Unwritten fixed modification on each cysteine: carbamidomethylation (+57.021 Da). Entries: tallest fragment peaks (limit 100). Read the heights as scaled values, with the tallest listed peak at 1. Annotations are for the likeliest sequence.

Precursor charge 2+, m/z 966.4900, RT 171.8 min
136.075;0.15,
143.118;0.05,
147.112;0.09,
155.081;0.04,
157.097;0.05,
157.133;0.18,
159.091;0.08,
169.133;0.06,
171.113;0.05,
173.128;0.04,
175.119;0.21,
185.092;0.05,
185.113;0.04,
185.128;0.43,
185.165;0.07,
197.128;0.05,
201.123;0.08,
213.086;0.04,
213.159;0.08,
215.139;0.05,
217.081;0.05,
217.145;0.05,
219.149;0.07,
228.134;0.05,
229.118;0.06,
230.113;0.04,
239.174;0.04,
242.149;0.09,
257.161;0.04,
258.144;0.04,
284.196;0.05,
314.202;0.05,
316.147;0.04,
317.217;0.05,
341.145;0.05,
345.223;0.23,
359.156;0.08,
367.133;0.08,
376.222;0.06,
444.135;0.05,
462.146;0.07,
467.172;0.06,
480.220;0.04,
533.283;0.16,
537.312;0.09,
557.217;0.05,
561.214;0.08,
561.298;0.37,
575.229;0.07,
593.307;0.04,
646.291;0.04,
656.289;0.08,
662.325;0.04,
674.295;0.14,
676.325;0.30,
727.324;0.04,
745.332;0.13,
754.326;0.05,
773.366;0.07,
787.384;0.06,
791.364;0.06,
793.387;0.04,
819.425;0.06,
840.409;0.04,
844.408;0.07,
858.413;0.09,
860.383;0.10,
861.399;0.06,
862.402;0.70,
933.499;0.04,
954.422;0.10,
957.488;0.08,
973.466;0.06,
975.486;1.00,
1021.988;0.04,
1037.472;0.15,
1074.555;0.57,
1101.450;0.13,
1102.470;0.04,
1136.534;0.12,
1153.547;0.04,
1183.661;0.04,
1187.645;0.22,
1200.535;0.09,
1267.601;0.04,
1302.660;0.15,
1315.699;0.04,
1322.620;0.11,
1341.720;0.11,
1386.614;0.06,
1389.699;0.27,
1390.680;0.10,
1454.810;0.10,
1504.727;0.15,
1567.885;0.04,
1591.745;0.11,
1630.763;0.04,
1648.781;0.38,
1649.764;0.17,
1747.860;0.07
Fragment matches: y1 (175.119), y3 (345.223), y5 (561.298), y6 (676.325), y7 (862.402), y8 (975.486), y9 (1074.555), y10 (1187.645), y11 (1302.660), y12 (1389.699), y13 (1504.727), y14 (1591.745), y15 (1648.781), y16 (1747.860), b2 (185.128), b3 (284.196), b8 (745.332), b9 (858.413), b10 (957.488), y2-NH3 (257.161), y14-H2O++ (787.384), y15-H2O (1630.763), b8-H2O (727.324), b9-H2O (840.409), a2 (157.133), int(AV-CO) (143.118), int(VG) (157.097), int(AV) (171.113), int(LV-CO) (185.165), int(DL-CO) (201.123), int(LV) (213.159), int(DT) (217.081), int(AVG) (228.134), int(DL) (229.118), int(SDL) (316.147), int(VGSD) (359.156), Imm-W (159.091)
Shortlist:
#1 IAVGSDSDLVIWDTDAVR, probability 0.99
Modified residues: none | Calculated mass: 1930.9636 Da | Matched intensity: 60% | Cleavages seen: 14 of 17 | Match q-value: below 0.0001 | Protein's organism: Danio rerio | Residues whose order the peaks leave open: I1-A2, T14-D15, A16-V17

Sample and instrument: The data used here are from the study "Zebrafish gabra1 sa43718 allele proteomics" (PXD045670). Source organism: Danio rerio. The sample: material: whole brain homogenate. Cleavage enzyme: trypsin. Instrument used: Q Exactive.